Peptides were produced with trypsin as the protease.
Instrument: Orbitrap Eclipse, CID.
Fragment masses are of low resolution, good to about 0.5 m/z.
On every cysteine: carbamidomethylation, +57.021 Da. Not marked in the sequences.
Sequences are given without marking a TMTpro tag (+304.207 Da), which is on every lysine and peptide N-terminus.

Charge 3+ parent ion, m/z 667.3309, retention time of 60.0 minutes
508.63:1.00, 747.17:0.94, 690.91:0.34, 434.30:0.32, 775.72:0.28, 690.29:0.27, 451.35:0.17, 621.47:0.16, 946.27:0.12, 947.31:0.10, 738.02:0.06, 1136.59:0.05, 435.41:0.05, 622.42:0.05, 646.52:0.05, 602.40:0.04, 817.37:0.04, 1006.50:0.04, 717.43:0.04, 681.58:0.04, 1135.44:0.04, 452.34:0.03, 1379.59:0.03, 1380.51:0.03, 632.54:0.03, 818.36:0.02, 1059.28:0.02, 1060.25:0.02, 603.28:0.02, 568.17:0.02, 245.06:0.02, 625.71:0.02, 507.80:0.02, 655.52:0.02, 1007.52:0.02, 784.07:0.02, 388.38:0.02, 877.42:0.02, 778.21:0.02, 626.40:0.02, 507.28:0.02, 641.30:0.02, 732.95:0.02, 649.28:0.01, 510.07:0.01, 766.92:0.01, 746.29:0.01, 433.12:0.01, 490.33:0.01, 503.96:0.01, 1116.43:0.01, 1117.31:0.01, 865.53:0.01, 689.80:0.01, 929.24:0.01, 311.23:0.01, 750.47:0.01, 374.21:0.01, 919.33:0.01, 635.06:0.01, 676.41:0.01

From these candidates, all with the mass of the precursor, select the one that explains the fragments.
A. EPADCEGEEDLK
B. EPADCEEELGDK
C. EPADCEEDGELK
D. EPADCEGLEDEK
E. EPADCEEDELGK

Candidate E: EPADCEEDELGK. Number of matched b and y ions: 7 for A, 10 for B, 11 for C, 7 for D and 15 for E.

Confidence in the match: 99%
Labelled peaks: {"b1": 434.30, "b1 M+1": 435.41, "y1": 451.35, "y1 M+1": 452.34, "y2": 508.63, "b7^2": 568.17, "b3": 602.40, "y3": 621.47, "y3 M+1": 622.42, "b9^2": 690.29, "b4": 717.43, "b10-18^2": 738.02, "b10^2": 747.17, "b11^2": 775.72, "b6": 1006.50, "b6 M+1": 1007.52, "b7": 1135.44, "b9": 1379.59, "b9 M+1": 1380.51}